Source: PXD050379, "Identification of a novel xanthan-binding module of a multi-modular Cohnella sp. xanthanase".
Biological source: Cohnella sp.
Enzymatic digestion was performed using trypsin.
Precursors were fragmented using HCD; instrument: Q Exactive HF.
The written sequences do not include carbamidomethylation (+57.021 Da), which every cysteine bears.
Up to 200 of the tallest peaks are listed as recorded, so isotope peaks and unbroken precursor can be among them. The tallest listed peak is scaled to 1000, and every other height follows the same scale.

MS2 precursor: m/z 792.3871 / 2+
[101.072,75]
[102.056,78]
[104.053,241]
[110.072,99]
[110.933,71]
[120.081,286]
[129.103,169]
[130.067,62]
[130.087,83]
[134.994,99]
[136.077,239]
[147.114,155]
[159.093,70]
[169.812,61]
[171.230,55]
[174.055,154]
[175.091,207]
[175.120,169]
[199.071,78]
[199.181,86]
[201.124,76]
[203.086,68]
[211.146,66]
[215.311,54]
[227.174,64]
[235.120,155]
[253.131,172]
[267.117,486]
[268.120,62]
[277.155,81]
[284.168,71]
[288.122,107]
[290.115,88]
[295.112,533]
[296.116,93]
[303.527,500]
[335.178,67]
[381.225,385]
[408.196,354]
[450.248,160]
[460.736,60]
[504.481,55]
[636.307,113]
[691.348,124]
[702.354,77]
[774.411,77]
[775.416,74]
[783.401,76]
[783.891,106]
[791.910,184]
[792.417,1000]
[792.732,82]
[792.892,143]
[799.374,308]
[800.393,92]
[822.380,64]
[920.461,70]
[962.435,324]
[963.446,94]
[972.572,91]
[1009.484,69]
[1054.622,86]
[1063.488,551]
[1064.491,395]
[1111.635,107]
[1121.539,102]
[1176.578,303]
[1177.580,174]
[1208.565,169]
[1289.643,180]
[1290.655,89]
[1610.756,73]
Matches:
1. MYLLTYYADQFR (confidence 99%)
Molecular formula: C75H106N16O20S | Calculated monoisotopic mass: 1582.7490 Da | Bond coverage: 8 of 11 | Measured neutral mass: 1582.760 Da
Ion assignments: Q immonium 101.07; M immonium 104.05; F immonium 120.08; Y immonium 136.08; y1 175.12; LL-CO internal 199.18; LL internal 227.17; a2 267.12; a2 iso1 268.12; YL internal 277.16; b2 295.11; b2 iso1 296.12; b3 408.20; y3 450.25; y5 636.31; y6 799.37; y7 962.44; y7 iso1 963.45; y8 1063.49; y8 iso1 1064.49; y9 1176.58; y9 iso1 1177.58; y10 1289.64; y10 iso1 1290.66